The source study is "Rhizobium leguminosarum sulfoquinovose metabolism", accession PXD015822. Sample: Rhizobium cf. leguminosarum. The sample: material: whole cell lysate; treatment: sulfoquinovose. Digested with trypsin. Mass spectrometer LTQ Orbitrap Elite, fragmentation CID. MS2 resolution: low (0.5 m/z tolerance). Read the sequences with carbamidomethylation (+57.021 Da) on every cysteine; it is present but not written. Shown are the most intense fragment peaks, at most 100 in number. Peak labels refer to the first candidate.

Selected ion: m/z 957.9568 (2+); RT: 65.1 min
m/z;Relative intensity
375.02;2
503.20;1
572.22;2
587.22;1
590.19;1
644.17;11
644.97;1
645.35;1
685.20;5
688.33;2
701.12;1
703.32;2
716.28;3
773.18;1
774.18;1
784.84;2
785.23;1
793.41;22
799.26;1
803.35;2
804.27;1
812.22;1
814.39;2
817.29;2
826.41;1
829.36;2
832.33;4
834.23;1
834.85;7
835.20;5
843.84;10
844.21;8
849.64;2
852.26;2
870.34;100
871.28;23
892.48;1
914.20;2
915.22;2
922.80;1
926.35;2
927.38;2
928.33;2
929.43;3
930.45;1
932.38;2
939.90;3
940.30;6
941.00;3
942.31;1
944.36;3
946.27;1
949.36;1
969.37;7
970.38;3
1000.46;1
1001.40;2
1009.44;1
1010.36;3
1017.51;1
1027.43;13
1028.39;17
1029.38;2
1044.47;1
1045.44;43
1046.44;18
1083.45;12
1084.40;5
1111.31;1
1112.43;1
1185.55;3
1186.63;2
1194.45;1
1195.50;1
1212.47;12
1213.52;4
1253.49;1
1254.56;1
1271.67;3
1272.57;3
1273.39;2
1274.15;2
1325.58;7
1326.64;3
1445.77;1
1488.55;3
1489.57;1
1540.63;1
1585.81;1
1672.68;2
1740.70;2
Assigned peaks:
572.22	b(5)-H2O
644.17	y(6)
685.20	b(6)-H2O
703.32	b(6)
793.41	y(14) 2+
814.39	b(7)-H2O
832.33	b(7)
834.85	y(15)-H2O 2+
843.84	y(15) 2+
870.34	y(8)
871.28	y(8) M+1
929.43	b(8)-NH3
930.45	b(8)-NH3 M+1
969.37	y(9)
970.38	y(9) M+1
1027.43	b(9)-H2O
1028.39	b(9)-NH3
1029.38	b(9)-NH3 M+1
1045.44	b(9)
1046.44	b(9) M+1
1083.45	y(10)
1084.40	y(10) M+1
1212.47	y(11)
1213.52	y(11) M+1
1271.67	b(11)
1272.57	b(11) M+1
1325.58	y(12)
1326.64	y(12) M+1
1488.55	y(13)
1489.57	y(13) M+1
Match: IDTPYLENVPEGPDAER
Match probability: 99%
Modified residues: none
Formula: C83H127N21O31
Error: -0.9 ppm
Cleavages seen: 9 of 16
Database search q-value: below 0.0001
Observed mass: 1913.899 Da
Residues the ladder does not order: I1-D2, P10-E11, G12-R17